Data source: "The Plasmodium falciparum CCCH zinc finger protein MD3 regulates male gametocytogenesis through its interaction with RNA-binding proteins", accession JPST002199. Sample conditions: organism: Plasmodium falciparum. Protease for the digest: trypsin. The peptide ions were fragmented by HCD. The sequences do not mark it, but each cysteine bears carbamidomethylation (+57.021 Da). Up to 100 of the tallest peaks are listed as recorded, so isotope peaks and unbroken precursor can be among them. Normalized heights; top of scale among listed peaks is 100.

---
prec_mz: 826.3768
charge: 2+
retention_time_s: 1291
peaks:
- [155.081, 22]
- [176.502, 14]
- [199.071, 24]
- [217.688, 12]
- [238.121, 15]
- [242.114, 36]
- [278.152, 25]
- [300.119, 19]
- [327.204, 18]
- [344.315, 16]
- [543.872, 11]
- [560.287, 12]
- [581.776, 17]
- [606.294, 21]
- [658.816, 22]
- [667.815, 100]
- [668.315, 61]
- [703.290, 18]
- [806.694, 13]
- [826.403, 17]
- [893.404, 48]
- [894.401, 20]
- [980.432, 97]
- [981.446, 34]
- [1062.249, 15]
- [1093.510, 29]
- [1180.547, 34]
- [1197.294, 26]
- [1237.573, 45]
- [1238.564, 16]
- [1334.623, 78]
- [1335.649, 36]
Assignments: y2 (278.15) | y5 (606.29) | y8 (893.40) | y9 (980.43) | y10 (1093.51) | y11 (1180.55) | y12 (1237.57) | y13 (1334.62) | y13²⁺ (667.82) | y11-H2O²⁺ (581.78) | y13-H2O²⁺ (658.82) | b2-H2O (199.07) | b3-H2O (300.12) | PG internal (155.08) | PGS internal (242.11) | y13²⁺+i (668.32) | y8+i (894.40)
Suggested sequence: ESTPGSLSGTEQAEMK 0.99
PTMs: none; Formula: C66H110N18O29S; Monoisotopic mass: 1650.7407 Da; Precursor mass error: -1.0 ppm; Matched intensity: 72%; Bond coverage: 8 of 15; Termini: one end was not made by the enzyme; Residues the ladder does not order: E1-T3, G9-E11, Q12-E14, M15-K16